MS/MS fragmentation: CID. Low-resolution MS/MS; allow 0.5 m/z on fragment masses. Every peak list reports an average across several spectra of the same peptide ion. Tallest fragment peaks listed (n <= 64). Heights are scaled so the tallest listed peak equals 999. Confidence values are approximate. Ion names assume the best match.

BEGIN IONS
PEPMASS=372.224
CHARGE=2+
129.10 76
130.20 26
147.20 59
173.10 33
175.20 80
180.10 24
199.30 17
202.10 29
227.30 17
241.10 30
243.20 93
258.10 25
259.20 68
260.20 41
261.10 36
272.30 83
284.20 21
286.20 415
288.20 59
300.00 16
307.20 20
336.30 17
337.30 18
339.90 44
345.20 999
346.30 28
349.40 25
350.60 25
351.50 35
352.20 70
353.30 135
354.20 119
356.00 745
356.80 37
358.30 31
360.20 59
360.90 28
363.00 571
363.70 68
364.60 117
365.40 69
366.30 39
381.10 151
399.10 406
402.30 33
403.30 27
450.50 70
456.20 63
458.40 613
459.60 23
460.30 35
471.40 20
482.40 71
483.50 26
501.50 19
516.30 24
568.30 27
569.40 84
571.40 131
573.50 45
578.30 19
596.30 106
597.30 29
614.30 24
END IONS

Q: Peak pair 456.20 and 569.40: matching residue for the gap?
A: Difference 113.20, in line with leucine or isoleucine (L/I) (residue mass 113.08).

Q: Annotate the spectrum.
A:
y1 175.20
y2 288.20
y3 345.20
y4 458.40
y5 571.40
b2 173.10
b3 286.20
b4 399.10
b5 456.20
b6 569.40
b4-H2O 381.10
a3 258.10
p-H2O^2+ 363.00

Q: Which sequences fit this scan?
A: GDIIGIR (strong, 95%)

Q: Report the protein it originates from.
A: Lysine--tRNA ligase, cytoplasmic (krs1, Q9UUE6), residues 178 to 184.

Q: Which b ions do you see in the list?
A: b2, b3, b4, b5 and b6.

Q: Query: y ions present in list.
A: y1, y2, y3, y4 and y5.

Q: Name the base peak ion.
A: m/z 345.20, ion y3, the last 3 residues (GIR), charge 1+.